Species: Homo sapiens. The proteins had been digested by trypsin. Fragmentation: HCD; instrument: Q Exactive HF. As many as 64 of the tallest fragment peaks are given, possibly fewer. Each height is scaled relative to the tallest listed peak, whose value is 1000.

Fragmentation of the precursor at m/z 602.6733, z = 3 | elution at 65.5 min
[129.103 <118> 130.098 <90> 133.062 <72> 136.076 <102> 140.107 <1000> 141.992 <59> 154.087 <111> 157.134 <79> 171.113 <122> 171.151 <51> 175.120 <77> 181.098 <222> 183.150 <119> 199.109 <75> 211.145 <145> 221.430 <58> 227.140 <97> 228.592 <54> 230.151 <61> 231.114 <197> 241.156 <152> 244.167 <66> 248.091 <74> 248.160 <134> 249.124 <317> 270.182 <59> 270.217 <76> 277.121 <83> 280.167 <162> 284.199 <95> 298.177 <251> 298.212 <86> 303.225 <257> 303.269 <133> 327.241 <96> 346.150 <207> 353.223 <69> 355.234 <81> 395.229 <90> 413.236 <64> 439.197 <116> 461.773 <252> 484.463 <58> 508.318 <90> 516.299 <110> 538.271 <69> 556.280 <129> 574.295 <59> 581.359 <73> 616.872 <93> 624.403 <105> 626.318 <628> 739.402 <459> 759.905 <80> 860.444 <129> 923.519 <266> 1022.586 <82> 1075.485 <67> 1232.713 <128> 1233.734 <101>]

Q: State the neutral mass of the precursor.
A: It is 1804.998 Da, since (m/z − 1.00728) × 3 gives that value.

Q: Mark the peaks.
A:
ion	m/z
y2 +TK	248.160
y3 +F	395.229
y6 +GSS	626.318
y7 +L	739.402
y8 +K(+56.03)	923.519
y9 +V	1022.586
y11 +PL	1232.713
y11²⁺	616.872
b2 +EF	277.121
b5 +PTV	574.295
y1-H2O	129.103
y2-H2O	230.151
b5-H2O	556.280
a2	249.124
int(PTV-H2O)	280.167
int(PTV)	298.177
int(K(+56.03)LG)	355.234

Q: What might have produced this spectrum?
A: EFPTVPLVK(+56.03)LGSSFTK (90%)

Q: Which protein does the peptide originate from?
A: UTP--glucose-1-phosphate uridylyltransferase (UGP2, Q16851), residues 423 to 438.

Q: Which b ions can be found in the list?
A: b2 and b5.